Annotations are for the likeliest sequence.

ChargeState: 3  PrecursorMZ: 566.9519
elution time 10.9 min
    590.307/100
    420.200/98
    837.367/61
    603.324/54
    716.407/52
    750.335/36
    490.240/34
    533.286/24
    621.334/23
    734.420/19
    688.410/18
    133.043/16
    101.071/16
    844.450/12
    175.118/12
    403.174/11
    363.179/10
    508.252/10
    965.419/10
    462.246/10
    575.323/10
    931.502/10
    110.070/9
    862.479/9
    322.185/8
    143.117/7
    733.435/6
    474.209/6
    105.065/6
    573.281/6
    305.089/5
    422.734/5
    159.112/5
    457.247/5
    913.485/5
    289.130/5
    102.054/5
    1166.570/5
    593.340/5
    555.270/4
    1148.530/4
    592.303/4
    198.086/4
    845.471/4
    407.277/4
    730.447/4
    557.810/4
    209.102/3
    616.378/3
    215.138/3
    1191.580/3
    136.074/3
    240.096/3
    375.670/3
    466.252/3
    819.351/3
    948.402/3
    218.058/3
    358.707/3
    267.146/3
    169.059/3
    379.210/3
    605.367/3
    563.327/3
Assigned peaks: 175.118 = y1, 363.179 = y3, 420.200 = y4, 533.286 = y5, 267.146 = y5 2+, 590.307 = y6, 750.335 = y7, 375.670 = y7 2+, 837.367 = y8, 965.419 = y9, 1191.580 = y11, 508.252 = b5, 621.334 = b6, 734.420 = b7, 862.479 = b8, 555.270 = b10 2+, 1166.570 = b11, 289.130 = y2-NH3, 403.174 = y4-NH3, 573.281 = y6-NH3, 819.351 = y8-H2O, 948.402 = y9-NH3, 474.209 = y9-H2O 2+, 169.059 = b2-H2O, 490.240 = b5-H2O, 603.324 = b6-H2O, 716.407 = b7-H2O, 358.707 = b7-H2O 2+, 422.734 = b8-H2O 2+, 931.502 = b9-H2O, 466.252 = b9-H2O 2+, 1148.530 = b11-H2O, 102.054 = a1, 593.340 = a6, 209.102 = AH internal, 218.058 = C(+57.02)G internal, 305.089 = SC(+57.02)G internal, 322.185 = LAH internal, 379.210 = GLAH internal, 101.071 = imm(Q), 110.070 = imm(H), 133.043 = imm(C(cam))
Candidate sequences:
  EGLAHLIQSC(+57.02)GLGGMR, 99%
Modifications: carbamidomethylation on C10
Molecular formula: C70H119N23O22S2
Share of listed intensity explained: 85%
Cleavages seen: 10 of 15
Neutral mass: 1697.834 Da
Stretches of unproven order: E1-H5, G14-M15

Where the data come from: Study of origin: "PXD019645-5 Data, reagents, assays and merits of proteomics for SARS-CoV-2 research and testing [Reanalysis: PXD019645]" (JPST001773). The peptides result from digestion with trypsin. Instrument for these spectra: Orbitrap Fusion Lumos.